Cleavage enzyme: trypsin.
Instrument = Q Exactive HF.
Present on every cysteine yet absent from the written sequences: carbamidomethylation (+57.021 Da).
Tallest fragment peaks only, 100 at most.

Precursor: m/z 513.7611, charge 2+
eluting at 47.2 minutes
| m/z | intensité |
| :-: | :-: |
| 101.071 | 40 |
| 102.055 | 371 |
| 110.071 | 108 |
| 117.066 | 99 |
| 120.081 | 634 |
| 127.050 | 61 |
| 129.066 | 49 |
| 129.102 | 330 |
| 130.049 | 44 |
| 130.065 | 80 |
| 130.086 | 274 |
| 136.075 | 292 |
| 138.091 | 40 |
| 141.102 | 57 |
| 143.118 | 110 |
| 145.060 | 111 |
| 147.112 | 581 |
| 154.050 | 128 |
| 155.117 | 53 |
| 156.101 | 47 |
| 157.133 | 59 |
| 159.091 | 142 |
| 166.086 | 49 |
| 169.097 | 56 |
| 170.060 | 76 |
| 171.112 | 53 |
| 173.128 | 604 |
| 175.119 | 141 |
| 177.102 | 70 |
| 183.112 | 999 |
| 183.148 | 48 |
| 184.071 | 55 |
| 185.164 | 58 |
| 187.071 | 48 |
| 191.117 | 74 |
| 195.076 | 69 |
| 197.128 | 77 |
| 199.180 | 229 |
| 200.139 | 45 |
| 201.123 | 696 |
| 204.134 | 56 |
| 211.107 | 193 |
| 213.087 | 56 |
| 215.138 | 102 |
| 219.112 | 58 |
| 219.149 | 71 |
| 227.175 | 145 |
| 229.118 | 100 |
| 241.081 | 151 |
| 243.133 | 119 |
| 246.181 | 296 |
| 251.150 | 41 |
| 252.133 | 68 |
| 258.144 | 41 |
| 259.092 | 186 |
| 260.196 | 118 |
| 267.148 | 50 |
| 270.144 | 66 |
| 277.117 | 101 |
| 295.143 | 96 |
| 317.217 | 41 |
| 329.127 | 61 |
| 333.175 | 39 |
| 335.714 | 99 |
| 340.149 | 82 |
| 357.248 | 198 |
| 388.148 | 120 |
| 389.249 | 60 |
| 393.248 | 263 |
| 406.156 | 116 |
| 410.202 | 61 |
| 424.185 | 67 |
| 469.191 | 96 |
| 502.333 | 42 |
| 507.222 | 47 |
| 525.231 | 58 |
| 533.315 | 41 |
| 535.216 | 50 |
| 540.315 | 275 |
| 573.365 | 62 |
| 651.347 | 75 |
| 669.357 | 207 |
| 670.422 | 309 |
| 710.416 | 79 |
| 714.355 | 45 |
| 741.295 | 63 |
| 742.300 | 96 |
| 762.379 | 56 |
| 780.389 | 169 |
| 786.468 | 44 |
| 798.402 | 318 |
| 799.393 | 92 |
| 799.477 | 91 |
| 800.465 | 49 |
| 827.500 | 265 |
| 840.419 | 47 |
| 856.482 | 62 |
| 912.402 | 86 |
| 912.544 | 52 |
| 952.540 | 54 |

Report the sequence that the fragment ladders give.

The precursor, m/z 513.7611 with charge state 2+, has neutral mass 1025.508 Da.

Reading the y ions from the C-terminus, with water plus a proton (19.018) as the start:
y1 147.112: +128.094 = K
y2 246.181: +99.069 = V
y3 393.248: +147.067 = F
y4 540.315: +147.067 = F
y5 669.357: +129.042 = E
y6 798.402: +129.045 = E
Subtracting the last y ion from MH+: 228.11 = a mass that would fit D + L/I, or E + V, or M + P

Reading, N- to C-terminus: [228.11 Da]EEFFVK (unresolved stretches are given as masses).

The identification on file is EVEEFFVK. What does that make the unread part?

The gap of 228.11 is EV, calculated 228.111.
Total: 1025.507 Da calculated, 1025.508 Da from the precursor.

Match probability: 99%
Peak assignments: 102.055 a1, 120.081 imm(F), 129.102 y1-H2O, 130.086 y1-NH3, 147.112 y1, 201.123 a2, 211.107 b2-H2O, 229.118 b2, 246.181 y2, 340.149 b3-H2O, 388.148 int. EEF-H2O, 393.248 y3, 406.156 int. EEF, 424.185 int. EFF, 469.191 b4-H2O, 540.315 y4, 651.347 y5-H2O, 669.357 y5, 780.389 y6-H2O, 798.402 y6